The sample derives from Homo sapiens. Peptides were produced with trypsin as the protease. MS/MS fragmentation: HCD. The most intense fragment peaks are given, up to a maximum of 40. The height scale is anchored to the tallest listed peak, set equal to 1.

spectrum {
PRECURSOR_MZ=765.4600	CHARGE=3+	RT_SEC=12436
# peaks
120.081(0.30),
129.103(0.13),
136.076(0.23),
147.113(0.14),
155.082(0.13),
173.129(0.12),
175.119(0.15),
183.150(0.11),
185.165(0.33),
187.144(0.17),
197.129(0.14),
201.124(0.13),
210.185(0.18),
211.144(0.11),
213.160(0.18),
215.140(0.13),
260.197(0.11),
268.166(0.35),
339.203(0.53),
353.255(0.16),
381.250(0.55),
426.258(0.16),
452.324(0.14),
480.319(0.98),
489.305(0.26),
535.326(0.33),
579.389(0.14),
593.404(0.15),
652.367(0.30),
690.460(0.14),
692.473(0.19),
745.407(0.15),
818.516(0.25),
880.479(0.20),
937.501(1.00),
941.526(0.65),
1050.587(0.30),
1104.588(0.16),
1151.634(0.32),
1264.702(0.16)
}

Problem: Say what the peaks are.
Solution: 147.113 y1+ +K, 260.197 y2+ +L, 489.305 y4+ +TQ, 652.367 y5+ +Y, 880.479 y7+ +DI, 937.501 y8+ +G, 1050.587 y9+ +L, 1151.634 y10+ +T, 213.160 b2+ +VL, 480.319 b5+ +PGL, 593.404 b6+ +L, 692.473 b7+ +V, 129.103 y1-H2O+, 185.165 a2+, 452.324 a5+, 155.082 int PG, 183.150 int LP-CO, 187.144 int IT-CO, 197.129 int VP, 211.144 int LP, 215.140 int IT, 268.166 int LPG, 339.203 int PLQ, 381.250 int LPGL, 136.076 imm(Y)

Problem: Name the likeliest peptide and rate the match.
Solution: VLPGLLVPLQITLGDIYTQLK
Probability correct: 99%

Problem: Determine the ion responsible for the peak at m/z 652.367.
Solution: The annotation at m/z 652.367 is y5+, which stands for the last 5 residues (YTQLK), charge 1+.

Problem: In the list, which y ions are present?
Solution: y1, y2, y4, y5, y7, y8, y9 and y10.

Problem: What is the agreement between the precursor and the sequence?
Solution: The calculated m/z equals 765.4626; accordingly, the error equals -3.5 ppm.